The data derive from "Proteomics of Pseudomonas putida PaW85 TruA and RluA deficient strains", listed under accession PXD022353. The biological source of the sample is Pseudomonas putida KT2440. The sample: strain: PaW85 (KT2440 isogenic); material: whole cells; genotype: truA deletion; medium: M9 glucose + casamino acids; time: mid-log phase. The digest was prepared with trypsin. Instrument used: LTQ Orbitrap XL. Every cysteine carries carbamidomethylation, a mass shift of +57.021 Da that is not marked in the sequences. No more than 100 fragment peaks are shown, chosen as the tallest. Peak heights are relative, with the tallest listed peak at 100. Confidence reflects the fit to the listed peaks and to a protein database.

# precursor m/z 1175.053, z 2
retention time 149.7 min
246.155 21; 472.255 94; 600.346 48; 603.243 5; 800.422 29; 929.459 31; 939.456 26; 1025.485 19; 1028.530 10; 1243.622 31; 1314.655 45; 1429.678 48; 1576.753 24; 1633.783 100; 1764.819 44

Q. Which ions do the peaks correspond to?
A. 246.155 -> y2, 472.255 -> y4, 600.346 -> y5, 800.422 -> y7, 929.459 -> y8, 939.456 -> y17++, 1025.485 -> y19++, 1028.530 -> y9, 1243.622 -> y11, 1314.655 -> y12, 1429.678 -> y13, 1576.753 -> y14, 1633.783 -> y15, 1764.819 -> y16

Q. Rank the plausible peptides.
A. IADGDLMGFDASQVEAEKPEAR
Match probability: 99%